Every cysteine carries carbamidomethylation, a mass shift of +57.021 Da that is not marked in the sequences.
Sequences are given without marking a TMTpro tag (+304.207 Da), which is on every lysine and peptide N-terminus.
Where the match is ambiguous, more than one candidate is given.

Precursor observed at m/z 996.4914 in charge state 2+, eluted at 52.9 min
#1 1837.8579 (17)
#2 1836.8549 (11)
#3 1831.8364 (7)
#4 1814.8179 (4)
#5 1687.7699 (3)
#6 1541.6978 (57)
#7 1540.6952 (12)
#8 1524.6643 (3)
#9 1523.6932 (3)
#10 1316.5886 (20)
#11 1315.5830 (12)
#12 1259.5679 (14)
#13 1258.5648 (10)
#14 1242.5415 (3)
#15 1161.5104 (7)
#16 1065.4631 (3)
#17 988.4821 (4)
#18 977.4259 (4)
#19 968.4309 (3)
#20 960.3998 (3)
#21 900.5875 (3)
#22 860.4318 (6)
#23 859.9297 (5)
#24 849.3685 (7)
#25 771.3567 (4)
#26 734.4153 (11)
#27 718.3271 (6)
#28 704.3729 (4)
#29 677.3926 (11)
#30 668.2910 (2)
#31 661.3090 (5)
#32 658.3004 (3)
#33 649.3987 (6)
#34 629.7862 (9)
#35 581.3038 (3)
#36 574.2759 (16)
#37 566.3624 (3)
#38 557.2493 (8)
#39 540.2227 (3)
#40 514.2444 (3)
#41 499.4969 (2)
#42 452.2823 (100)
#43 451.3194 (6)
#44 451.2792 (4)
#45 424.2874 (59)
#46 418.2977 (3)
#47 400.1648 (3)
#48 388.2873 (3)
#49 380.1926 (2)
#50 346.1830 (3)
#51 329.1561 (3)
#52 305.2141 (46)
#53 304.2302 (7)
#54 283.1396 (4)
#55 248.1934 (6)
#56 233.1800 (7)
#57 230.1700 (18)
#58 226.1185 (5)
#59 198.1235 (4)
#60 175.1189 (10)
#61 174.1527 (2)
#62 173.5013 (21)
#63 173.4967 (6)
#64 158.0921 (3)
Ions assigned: 175.1189 y1 +R | 346.1830 y3 +GN | 574.2759 y5 +PM | 661.3090 y6 +S | 718.3271 y7 +G | 849.3685 y8 +M | 977.4259 y9 +Q | 1161.5104 y11 +PS | 1258.5648 y12 +P | 629.7862 y12²⁺ | 1315.5830 y13 +G | 658.3004 y13²⁺ | 1540.6952 y15 +PQ | 452.2823 b1 +F | 677.3926 b3 +PQ | 734.4153 b4 +G | 158.0921 y1-NH3 | 329.1561 y3-NH3 | 557.2493 y5-NH3 | 960.3998 y9-NH3 | 424.2874 a1 | 649.3987 a3 | 198.1235 internal PQ-CO | 226.1185 internal PQ | 283.1396 internal PQG | 380.1926 internal PQGP | 400.1648 internal PMGN | 305.2141 tag ion | 1259.5679 y12+i
Best match: FPQGPPSQMGSPMGNR
Estimated confidence: 99%
Modifications: only the fixed ones | Formula: C79[13C]7H135N23[15N]2O25S2 | Calculated mass: 1990.9678 Da | Intensity explained: 60% | Protein match: Paraspeckle component 1 (Pspc1, Q4KLH4) | Taxon: Rattus norvegicus | Observed mass: 1990.968 Da | Residues the ladder does not order: P2-Q3, P6-S7, P12-M13, G14-N15

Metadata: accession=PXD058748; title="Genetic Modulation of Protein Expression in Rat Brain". Taxonomy: Rattus norvegicus. Recorded for this sample: material: whole brain. Enzyme: trypsin. Acquisition details: instrument Orbitrap Fusion, fragmentation HCD.